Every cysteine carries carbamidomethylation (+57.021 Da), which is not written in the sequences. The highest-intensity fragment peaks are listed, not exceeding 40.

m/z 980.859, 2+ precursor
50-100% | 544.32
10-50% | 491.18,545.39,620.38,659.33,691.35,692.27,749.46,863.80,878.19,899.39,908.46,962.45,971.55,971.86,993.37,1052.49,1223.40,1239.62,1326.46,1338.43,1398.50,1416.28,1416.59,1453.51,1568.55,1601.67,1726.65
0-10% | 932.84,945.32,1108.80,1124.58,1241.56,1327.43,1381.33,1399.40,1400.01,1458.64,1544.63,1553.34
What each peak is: {"491.18": "y4", "620.38": "y5", "749.46": "y6", "993.37": "y8", "1223.40": "y10", "1338.43": "y11", "1453.51": "y12", "1568.55": "y13", "1726.65": "y15", "863.80": "y15++", "899.39": "y16++", "1553.34": "b14-H2O", "971.86": "p-H2O++"}
Candidate: YASADDDDDDEEETGWK
Confidence in the match: 0.99
PTMs: none
Calculated mass: 1959.7130 Da
Cleavages seen: 10 of 16
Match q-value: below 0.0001
Protein: Transmembrane 9 superfamily member (AB1Y20_016672, A0AB34IC19)
Location: 246-262
Taxon: Prymnesium parvum

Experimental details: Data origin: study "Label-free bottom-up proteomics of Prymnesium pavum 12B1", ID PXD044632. This one is from Prymnesium parvum. Recorded for this sample: strain: 12B1; material: lyophilized cell pellet; extract: tryptic peptides (urea/SDS lysate). The protein sample was treated with trypsin for digestion. Note that the data were acquired on Orbitrap Fusion with CID fragmentation. Expect fragment mass errors of up to 0.5 m/z.